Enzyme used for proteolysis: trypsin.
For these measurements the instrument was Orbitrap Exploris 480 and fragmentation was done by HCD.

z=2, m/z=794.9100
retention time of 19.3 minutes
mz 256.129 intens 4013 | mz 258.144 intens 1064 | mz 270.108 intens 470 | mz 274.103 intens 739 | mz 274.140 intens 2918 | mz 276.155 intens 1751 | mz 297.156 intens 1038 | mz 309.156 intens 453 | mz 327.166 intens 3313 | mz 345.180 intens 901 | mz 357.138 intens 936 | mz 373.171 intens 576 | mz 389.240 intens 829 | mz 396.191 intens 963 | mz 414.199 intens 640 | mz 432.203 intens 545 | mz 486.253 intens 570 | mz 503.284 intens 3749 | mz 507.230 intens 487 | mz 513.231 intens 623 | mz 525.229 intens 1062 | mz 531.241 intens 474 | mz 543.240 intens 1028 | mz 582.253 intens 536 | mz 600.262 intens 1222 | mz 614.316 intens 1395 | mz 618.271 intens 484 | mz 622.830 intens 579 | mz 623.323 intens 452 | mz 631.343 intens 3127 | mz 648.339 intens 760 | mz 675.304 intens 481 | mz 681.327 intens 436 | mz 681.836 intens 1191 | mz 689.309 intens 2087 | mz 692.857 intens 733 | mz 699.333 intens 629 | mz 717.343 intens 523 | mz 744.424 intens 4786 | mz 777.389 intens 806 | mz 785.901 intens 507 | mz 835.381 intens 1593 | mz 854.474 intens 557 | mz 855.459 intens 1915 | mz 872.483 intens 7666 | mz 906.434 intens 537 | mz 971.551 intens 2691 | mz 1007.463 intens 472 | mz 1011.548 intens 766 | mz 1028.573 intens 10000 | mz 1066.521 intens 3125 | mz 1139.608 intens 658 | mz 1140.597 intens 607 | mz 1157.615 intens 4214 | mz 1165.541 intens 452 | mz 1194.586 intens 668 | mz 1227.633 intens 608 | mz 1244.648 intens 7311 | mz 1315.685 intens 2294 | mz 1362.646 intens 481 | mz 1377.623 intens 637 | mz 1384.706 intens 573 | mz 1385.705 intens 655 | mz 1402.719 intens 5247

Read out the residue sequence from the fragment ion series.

The precursor appears at m/z 794.9100 with charge 2+; its neutral mass is 1587.805 Da.

The y series goes from the C-terminus, and its starting value is water plus a proton (19.018):
y2 276.155: +257.137 = a mass that would fit E + K, or R + T
y3 389.240: +113.085 = L/I
y4 503.284: +114.044 = N
y5 631.343: +128.059 = Q
y6 744.424: +113.081 = L/I
y7 872.483: +128.059 = Q
y8 971.551: +99.068 = V
y9 1028.573: +57.022 = G
y10 1157.615: +129.042 = E
y11 1244.648: +87.033 = S
y12 1315.685: +71.037 = A
y13 1402.719: +87.034 = S
Going from the last y ion to the whole peptide (MH+): 186.09 = a mass that would fit W, or S + V

b series, reading in from the N-terminus, initial value a proton (1.007):
b? 274.140: +273.133 = a mass that would fit C(+57.02) + L/I
b? 345.180: +71.040 = A
b? 618.271: +273.091 = an unread stretch
b? 717.343: +99.072 = V

So far the sequence reads [186.09 Da]SASEGVQLQNL[257.137 Da], with masses in place of the unread parts. Read L as L or I.

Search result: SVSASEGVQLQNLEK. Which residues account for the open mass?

- SV: calculated 186.100, observed 186.09
- EK: calculated 257.138, observed 257.137
The peptide's calculated mass is 1587.810 Da.

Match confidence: high
Identified fragments:
| m/z | ion |
|---|---|
| 256.129 | b3-H2O |
| 258.144 | y2-H2O |
| 274.103 | internal-SEG |
| 274.140 | b3 |
| 276.155 | y2 |
| 327.166 | b4-H2O |
| 345.180 | b4 |
| 373.171 | internal-SEGV |
| 389.240 | y3 |
| 414.199 | b5-H2O |
| 486.253 | y4-NH3 |
| 503.284 | y4 |
| 543.240 | b6-H2O |
| 600.262 | b7-H2O |
| 614.316 | y5-NH3 |
| 618.271 | b7 |
| 622.830 | y11^2 |
| 631.343 | y5 |
| 692.857 | y13-H2O^2 |
| 699.333 | b8-H2O |
| 717.343 | b8 |
| 744.424 | y6 |
| 785.901 | p-H2O^2 |
| 854.474 | y7-H2O |
| 855.459 | y7-NH3 |
| 872.483 | y7 |
| 971.551 | y8 |
| 1011.548 | y9-NH3 |
| 1028.573 | y9 |
| 1139.608 | y10-H2O |
| 1140.597 | y10-NH3 |
| 1157.615 | y10 |
| 1227.633 | y11-NH3 |
| 1244.648 | y11 |
| 1315.685 | y12 |
| 1384.706 | y13-H2O |
| 1385.705 | y13-H2O isotope |
| 1402.719 | y13 |